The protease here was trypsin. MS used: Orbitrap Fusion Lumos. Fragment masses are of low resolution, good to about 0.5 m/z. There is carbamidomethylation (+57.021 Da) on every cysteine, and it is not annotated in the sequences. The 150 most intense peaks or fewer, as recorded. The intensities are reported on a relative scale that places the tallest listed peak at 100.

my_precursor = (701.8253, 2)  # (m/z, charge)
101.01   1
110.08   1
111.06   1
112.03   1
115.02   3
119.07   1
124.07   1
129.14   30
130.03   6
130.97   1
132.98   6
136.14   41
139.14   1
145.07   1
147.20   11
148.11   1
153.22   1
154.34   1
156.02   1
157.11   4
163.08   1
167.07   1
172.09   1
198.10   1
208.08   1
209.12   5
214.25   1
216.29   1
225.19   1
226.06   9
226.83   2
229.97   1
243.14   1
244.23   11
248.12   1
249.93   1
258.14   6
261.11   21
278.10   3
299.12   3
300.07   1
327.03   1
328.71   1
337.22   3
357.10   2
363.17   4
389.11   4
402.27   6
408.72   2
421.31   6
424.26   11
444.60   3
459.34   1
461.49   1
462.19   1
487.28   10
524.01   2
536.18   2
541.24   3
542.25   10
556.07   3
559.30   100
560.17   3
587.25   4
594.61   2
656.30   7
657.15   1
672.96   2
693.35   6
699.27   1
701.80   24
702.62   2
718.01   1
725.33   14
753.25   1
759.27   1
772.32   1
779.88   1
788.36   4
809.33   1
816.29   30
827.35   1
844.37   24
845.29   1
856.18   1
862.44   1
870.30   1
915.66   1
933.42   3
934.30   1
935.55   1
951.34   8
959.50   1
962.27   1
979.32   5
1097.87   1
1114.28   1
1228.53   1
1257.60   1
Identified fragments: y1 +K = 147.20 | y2 +N = 261.11 | y3 +Y = 424.26 | y4 +Y = 587.25 | y6 +PC = 844.37 | b2 +RS = 244.23 | b3 +L = 357.10 | b5 +SD = 559.30 | b6 +P = 656.30 | b7 +C = 816.29 | b8 +Y = 979.32 | b2-H2O = 226.06 | b5-H2O = 541.24 | b5-NH3 = 542.25 | a7 = 788.36 | a8 = 951.34 | a1 or y1-H2O = 129.14 | imm(Y) = 136.14 | b5 M+1 = 560.17 | b6 M+1 = 657.15 | y6 M+1 = 845.29
Rank 1: RSLSDPCYYNK
Confidence: 99%
Close rivals: n/a
Modified residues: only the fixed ones
Cleavages seen: 8 of 10
Precursor neutral mass: 1401.636 Da
Order not shown by the fragments: R1-S2, S4-D5